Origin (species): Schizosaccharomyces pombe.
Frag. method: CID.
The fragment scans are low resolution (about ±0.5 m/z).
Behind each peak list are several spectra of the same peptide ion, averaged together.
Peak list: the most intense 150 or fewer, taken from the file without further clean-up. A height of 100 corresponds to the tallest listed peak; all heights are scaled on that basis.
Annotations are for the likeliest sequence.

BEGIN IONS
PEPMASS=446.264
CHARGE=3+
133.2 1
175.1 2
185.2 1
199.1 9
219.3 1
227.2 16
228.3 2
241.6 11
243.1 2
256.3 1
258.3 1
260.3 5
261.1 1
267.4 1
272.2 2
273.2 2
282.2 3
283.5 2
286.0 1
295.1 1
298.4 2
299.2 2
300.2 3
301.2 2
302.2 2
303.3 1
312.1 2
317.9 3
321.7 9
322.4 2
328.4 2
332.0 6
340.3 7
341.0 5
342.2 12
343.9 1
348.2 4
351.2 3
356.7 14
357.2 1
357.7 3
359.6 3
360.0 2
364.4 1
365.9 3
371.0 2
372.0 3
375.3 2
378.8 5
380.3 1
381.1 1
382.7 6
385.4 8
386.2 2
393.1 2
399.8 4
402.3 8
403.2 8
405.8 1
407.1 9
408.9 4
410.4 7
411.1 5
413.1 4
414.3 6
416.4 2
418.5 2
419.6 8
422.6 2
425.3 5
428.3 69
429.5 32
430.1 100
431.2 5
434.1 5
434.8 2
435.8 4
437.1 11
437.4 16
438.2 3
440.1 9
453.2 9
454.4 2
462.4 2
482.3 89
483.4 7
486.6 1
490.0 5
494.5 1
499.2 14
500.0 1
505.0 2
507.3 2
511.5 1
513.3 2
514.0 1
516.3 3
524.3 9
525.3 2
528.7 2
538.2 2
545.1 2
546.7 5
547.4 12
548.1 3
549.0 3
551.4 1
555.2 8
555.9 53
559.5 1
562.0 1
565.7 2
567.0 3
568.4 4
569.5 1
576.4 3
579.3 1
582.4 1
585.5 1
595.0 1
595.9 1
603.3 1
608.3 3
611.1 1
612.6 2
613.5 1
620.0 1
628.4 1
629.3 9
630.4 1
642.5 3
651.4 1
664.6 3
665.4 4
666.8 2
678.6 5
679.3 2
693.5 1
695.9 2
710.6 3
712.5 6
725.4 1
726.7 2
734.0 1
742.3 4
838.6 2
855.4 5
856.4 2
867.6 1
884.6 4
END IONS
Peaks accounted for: 175.1 = y1; 199.1 = a2; 227.2 = b2; 241.6 = y4++; 321.7 = y5++; 340.3 = b3; 407.1 = y7++; 428.3 = b8++; 453.2 = b4; 454.4 = b4 13C; 482.3 = y4; 483.4 = y4 13C; 499.2 = y9++; 524.3 = b5; 555.9 = y10++; 855.4 = b8; 856.4 = b8 13C
Best hit: LILIAGNC(+57.02)PPLR
Probability: 0.99
Also possible: none close
PTMs: carbamidomethylation on C8; Explained intensity: 37%; Protein's organism: Schizosaccharomyces pombe; Residues the ladder does not order: G6-N7, P9-L11